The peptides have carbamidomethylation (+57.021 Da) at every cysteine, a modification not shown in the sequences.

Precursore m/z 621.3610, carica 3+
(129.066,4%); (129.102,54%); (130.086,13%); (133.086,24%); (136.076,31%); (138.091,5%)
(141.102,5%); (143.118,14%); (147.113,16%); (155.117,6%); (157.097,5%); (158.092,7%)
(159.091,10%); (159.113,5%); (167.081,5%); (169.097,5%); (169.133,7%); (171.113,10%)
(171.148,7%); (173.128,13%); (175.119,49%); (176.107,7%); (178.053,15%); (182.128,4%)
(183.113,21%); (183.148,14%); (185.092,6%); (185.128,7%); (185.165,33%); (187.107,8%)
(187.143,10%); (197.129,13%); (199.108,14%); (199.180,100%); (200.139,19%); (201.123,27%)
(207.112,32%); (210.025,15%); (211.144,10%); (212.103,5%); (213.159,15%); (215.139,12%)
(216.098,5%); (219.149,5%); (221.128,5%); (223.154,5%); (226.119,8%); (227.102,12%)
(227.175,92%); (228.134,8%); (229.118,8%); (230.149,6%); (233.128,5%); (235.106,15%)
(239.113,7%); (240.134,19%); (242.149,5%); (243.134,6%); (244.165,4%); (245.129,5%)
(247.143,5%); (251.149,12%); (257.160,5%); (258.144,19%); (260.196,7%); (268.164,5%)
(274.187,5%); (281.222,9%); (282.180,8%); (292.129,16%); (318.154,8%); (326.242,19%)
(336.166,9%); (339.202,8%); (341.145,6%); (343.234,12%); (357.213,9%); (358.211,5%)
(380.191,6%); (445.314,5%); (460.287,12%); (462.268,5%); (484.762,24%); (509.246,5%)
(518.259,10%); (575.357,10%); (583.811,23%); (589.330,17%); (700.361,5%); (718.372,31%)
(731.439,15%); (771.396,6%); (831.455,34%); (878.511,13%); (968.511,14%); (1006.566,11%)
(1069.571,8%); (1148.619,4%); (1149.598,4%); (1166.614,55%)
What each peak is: 175.12 (y1); 274.19 (y2); 460.29 (y4); 589.33 (y5); 718.37 (y6); 831.46 (y7); 968.51 (y8); 484.76 (y8++); 1069.57 (y9); 1166.61 (y10); 583.81 (y10++); 227.18 (b2); 326.24 (b3); 158.09 (y1-NH3); 257.16 (y2-NH3); 700.36 (y6-H2O); 1149.60 (y10-NH3); 199.18 (a2); 240.13 (int. ISG-H2O); 258.14 (int. ISG); 268.16 (int. GIP); 318.15 (int. PTH-H2O); 336.17 (int. PTH); 357.21 (int. VISG); 380.19 (int. HLE)
Best match: LLVISGIPTHLEESVVR
Confidence: very strong
Mods: none
Elemental formula: C84H144N22O25
Precursor error: -3.3 ppm
Matched intensity: 42%
Protein: Probable E3 ubiquitin-protein ligase HECTD4 isoform X1 (hectd4.S, A0A1L8HQT9)
Protein positions: 3387-3403
Species: Xenopus laevis
Order taken from the database: I4-I7, S14-V15

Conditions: Sample origin: Xenopus laevis. Experimental condition: material: oocyte lysate, cross-linked, size-exclusion void-volume fractions; time: stage II oocyte. Protease for the digest: trypsin. The instrument used was Q Exactive.